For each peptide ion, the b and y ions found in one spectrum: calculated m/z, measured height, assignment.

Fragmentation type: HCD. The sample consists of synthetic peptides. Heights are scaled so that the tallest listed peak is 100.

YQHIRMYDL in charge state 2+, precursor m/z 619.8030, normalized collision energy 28
132.102(5.0) [y1]
247.129(8.0) [y2]
292.129(24.0) [b2]
349.690(4.0) [b5++]
429.188(23.0) [b3]
474.242(77.0) [y7++]
496.742(8.0) [b7++]
542.272(6.0) [b4]
554.256(33.0) [b8++]
697.334(29.0) [y5]
698.373(10.0) [b5]
810.418(38.0) [y6]
829.414(9.0) [b6]
947.477(100.0) [y7]
992.477(5.0) [b7]
1075.535(6.0) [y8]

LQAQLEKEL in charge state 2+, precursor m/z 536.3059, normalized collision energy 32
132.102(13.0) [y1]
242.150(100.0) [b2]
261.145(4.0) [y2]
313.187(39.0) [b3]
380.216(1.0) [y6++]
389.239(47.0) [y3]
441.246(9.0) [b4]
470.759(22.0) [b8++]
479.764(2.0) [y8++]
518.282(28.0) [y4]
554.330(5.0) [b5]
631.366(26.0) [y5]
683.372(4.0) [b6]
759.425(13.0) [y6]
830.462(86.0) [y7]
940.510(11.0) [b8]
958.520(10.0) [y8]

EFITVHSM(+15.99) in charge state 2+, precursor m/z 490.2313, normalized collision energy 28
253.085(7.0) [y2]
277.118(16.0) [b2]
295.634(3.0) [y5++]
352.176(7.0) [y6++]
390.144(33.0) [y3]
390.202(1.0) [b3]
489.213(26.0) [y4]
590.260(100.0) [y5]
703.344(40.0) [y6]
850.413(2.0) [y7]

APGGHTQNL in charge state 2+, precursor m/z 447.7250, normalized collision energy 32
132.102(59.5) [y1]
169.097(50.0) [b2]
226.119(4.1) [b3]
246.145(51.4) [y2]
325.156(20.3) [b7++]
374.203(5.4) [y3]
382.178(16.2) [b8++]
412.206(100.0) [y8++]
420.199(37.8) [b5]
475.251(13.5) [y4]
521.247(20.3) [b6]
612.310(13.5) [y5]
649.305(35.1) [b7]
669.331(5.4) [y6]
726.353(83.8) [y7]
763.348(47.3) [b8]
823.406(40.6) [y8]

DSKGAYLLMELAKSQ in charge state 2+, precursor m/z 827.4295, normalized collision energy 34
147.076(46.0) [y1]
203.066(5.0) [b2]
234.108(58.0) [y2]
331.161(11.0) [b3]
362.203(100.0) [y3]
388.183(28.0) [b4]
424.729(4.0) [b8++]
433.241(50.0) [y4]
459.220(46.0) [b5]
490.250(4.0) [b9++]
546.325(29.0) [y5]
554.771(7.0) [b10++]
622.283(28.0) [b6]
675.367(21.0) [y6]
726.400(12.0) [y13++]
735.367(32.0) [b7]
754.395(9.0) [b14++]
769.916(6.0) [y14++]
806.408(34.0) [y7]
848.451(35.0) [b8]
919.492(36.0) [y8]
979.492(15.0) [b9]
1032.576(18.0) [y9]
1108.534(25.0) [b10]
1195.639(17.0) [y10]
1221.618(12.0) [b11]
1266.676(6.0) [y11]
1292.656(10.0) [b12]
1323.698(12.0) [y12]

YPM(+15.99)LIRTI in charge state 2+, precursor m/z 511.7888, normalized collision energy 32
132.102(3.0) [y1]
233.150(1.0) [y2]
261.123(6.0) [b2]
381.731(2.0) [y6++]
389.251(10.0) [y3]
395.718(2.0) [b6++]
408.159(2.0) [b3]
430.257(100.0) [y7++]
502.335(17.0) [y4]
615.419(31.0) [y5]
762.454(28.0) [y6]
859.507(11.0) [y7]